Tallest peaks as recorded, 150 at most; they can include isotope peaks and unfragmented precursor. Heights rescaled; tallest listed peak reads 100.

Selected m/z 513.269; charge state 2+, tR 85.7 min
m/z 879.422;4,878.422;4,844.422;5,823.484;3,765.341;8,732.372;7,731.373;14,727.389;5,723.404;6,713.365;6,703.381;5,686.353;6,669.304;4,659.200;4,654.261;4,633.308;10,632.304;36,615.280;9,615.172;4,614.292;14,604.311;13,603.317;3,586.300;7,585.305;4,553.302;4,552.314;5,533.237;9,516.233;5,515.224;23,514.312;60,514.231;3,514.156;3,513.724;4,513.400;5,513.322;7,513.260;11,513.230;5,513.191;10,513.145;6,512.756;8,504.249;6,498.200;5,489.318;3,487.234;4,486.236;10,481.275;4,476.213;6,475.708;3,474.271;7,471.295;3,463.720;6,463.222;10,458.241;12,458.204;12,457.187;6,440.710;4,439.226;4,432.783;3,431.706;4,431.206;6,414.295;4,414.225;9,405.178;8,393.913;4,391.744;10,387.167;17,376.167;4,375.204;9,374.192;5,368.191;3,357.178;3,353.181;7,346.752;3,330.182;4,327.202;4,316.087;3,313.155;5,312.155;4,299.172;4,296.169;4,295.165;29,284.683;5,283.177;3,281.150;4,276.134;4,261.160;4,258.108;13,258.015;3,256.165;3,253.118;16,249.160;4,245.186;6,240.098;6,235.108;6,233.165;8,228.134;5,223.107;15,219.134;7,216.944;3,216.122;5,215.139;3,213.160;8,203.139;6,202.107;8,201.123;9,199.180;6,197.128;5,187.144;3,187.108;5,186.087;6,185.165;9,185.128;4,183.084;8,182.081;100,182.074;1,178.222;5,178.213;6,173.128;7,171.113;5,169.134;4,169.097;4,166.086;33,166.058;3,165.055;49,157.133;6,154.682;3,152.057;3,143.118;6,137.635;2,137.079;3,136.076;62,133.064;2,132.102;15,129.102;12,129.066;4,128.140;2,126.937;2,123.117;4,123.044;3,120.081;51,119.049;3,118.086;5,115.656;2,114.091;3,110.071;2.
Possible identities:
#1 EQFAGVVLY, probability 99%
Mods: none; Elemental formula: C49H72N10O14; Cleavages seen: 7 of 8; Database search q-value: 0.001; Protein: Vitamin K-dependent protein S (PROS1, P07225); Residues: 304-312; Organism: Homo sapiens; Observed mass: 1024.523 Da; Order not shown by the fragments: E1-Q2
Peak identities: 120.081 = imm F | 129.066 = internal AG | 136.076 = imm Y | 137.079 = imm Y isotope | 182.081 = y1 | 183.084 = y1 isotope | 185.165 = internal VL-CO | 213.160 = internal VL | 228.134 = internal AGV | 240.098 = b2-H2O | 256.165 = internal GVV | 258.108 = b2 | 276.134 = internal QF | 295.165 = y2 | 296.169 = y2 isotope | 327.202 = internal AGVV | 375.204 = internal FAGV | 387.167 = b3-H2O | 405.178 = b3 | 458.204 = b4-H2O | 476.213 = b4 | 515.224 = b5-H2O | 533.237 = b5 | 604.311 = a6 | 614.292 = b6-H2O | 615.280 = b6-NH3 | 632.304 = b6 | 633.308 = b6 isotope | 703.381 = a7 | 713.365 = b7-H2O | 731.373 = b7 | 732.372 = b7 isotope

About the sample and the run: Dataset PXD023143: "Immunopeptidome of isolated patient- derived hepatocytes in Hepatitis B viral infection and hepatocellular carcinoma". Derived from Homo sapiens. Recorded for this sample: extract: HLA-I bound peptides (immunoprecipitation). The peptides were analyzed without enzymatic digestion. Peptides were fragmented with HCD and the spectra were recorded on Orbitrap Fusion Lumos.